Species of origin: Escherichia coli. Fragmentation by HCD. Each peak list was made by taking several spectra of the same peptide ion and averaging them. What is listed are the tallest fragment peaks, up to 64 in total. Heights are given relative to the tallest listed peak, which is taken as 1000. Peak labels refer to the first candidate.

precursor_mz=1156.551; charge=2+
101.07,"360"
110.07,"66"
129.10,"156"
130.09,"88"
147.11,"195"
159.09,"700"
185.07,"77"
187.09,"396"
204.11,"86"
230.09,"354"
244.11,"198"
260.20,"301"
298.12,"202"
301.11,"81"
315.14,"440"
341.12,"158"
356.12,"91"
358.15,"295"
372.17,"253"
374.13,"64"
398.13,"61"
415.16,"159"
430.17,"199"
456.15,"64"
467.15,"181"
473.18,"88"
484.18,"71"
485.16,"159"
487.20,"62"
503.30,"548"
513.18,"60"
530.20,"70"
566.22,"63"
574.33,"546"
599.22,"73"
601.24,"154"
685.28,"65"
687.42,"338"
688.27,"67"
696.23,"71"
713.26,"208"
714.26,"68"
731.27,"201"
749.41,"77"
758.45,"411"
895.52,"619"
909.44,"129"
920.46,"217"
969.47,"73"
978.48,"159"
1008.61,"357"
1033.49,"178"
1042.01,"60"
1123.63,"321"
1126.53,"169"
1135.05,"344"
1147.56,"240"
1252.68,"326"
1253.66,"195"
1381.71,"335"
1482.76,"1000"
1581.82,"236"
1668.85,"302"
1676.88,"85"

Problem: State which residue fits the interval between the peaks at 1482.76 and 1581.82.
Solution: Here the gap is 99.06, a match for valine (V) with its residue mass of 99.07.

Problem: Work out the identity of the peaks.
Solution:
m/z 147.11: y1 +K
m/z 260.20: y2 +L
m/z 503.30: y4 +GW
m/z 574.33: y5 +A
m/z 687.42: y6 +L
m/z 758.45: y7 +A
m/z 895.52: y8 +H
m/z 1008.61: y9 +I
m/z 1123.63: y10 +D
m/z 1252.68: y11 +E
m/z 1381.71: y12 +E
m/z 1482.76: y13 +T
m/z 1581.82: y14 +V
m/z 1668.85: y15 +S
m/z 920.46: y17++ +GN
m/z 1042.01: y19++ +QD
m/z 230.09: b1 +(carb)-W
m/z 358.15: b2 +Q
m/z 473.18: b3 +D
m/z 530.20: b4 +G
m/z 731.27: b6 +NS
m/z 129.10: y1-H2O
m/z 130.09: y1-NH3
m/z 969.47: y18-NH3++
m/z 1033.49: y19-NH3++
m/z 341.12: b2-NH3
m/z 456.15: b3-NH3
m/z 513.18: b4-NH3
m/z 713.26: b6-H2O
m/z 714.26: b6-NH3
m/z 1147.56: p-H2O++
m/z 244.11: internal-GW
m/z 301.11: internal-QDG
m/z 315.14: internal-AGW
m/z 374.13: internal-DGNS
m/z 415.16: internal-QDGN
m/z 487.20: internal-EEDI
m/z 101.07: immonium Q
m/z 110.07: immonium H
m/z 159.09: immonium W
m/z 1253.66: y11 13C

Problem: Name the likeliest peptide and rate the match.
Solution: (carb)-WQDGNSVTEEDIHALAGWLK
Match probability: 0.99

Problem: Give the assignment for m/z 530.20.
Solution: m/z 530.20: b4, the first 4 residues (WQDG), charge 1+.

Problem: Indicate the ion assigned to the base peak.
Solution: The signal at m/z 1482.76 corresponds to y13, namely the last 13 residues (TEEDIHALAGWLK), charge 1+.

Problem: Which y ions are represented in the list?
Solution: y1, y2, y4, y5, y6, y7, y8, y9, y10, y11, y12, y13, y14, y15, y17 and y19.

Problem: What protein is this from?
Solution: Aconitate hydratase A (acnA, P25516), residues 52 to 71.